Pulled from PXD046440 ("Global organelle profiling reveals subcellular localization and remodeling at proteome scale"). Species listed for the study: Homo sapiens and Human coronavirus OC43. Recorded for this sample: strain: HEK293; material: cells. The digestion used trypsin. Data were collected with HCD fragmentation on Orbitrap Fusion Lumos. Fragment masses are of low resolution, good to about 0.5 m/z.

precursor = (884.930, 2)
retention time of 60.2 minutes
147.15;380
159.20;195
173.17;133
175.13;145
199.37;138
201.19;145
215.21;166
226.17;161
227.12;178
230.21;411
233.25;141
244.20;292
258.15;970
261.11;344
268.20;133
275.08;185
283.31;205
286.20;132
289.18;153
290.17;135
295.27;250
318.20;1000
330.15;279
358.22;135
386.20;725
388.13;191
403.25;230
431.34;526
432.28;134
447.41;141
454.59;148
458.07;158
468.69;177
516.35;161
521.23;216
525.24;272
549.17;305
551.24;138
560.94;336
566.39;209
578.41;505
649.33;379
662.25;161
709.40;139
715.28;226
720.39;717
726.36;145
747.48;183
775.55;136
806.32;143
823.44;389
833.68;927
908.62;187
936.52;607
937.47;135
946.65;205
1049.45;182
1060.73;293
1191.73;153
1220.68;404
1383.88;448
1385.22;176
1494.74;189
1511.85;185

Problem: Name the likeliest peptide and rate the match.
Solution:
1) PC(cam)QYC(cam)NIIAAFIGNK [0.99]

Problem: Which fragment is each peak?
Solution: 318.20 y3; 258.15 b2; 833.68 y8; 386.20 b3; 720.39 y7; 936.52 b7; 431.34 y4; 578.41 y5; 1383.88 y12; 230.21 a2; 1220.68 y11; 823.44 b6; 147.15 y1; 649.33 y6; 261.11 y2; 549.17 b4; 1060.73 y10; 244.20 y2-NH3; 521.23 a4; 946.65 y9; 1494.74 y13-NH3; 1511.85 y13; 1049.45 b8; 1191.73 b10; 806.32 b6-NH3; 709.40 b5; 358.22 a3; 937.47 b7+i; 432.28 y4+i

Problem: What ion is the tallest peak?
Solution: The annotation at m/z 318.20 is y3, which stands for the last 3 residues (GNK), charge 1+.

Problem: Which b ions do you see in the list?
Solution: b2, b3, b4, b5, b6, b7, b8 and b10.